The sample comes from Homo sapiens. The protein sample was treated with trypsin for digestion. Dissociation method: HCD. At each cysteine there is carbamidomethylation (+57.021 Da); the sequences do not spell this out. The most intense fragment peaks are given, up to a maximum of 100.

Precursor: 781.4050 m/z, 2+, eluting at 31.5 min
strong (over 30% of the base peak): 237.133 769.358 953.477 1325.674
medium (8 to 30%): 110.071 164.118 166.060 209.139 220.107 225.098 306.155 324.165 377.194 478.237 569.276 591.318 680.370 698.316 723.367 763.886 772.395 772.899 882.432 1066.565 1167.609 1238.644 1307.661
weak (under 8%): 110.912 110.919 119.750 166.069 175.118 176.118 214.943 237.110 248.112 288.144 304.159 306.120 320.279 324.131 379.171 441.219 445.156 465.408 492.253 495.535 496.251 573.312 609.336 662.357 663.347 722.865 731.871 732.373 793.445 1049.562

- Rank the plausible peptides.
  VHSATLAIAEQHER - high

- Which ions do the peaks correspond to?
  237.133  b2
1325.674  y12
953.477  y8
769.358  y6
110.071  Imm-H
1066.565  y9
1238.644  y11
882.432  y7
1167.609  y10
306.155  b3-H2O
324.165  b3
1307.661  y12-H2O
225.098  HS internal
569.276  y4
772.899  precursor-NH3(2+)
209.139  a2
698.316  y5
680.370  b7
478.237  b5-H2O
772.395  precursor-H2O(2+)
591.318  b6-H2O
377.194  b4-H2O
663.347  y12(2+)
732.373  y13(2+) iso1
722.865  y13-H2O(2+)
731.871  y13(2+)
175.118  y1
441.219  y3
662.357  b7-H2O
496.251  b5
609.336  b6
793.445  b8
304.159  y2

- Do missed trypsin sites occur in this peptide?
  The peptide contains none.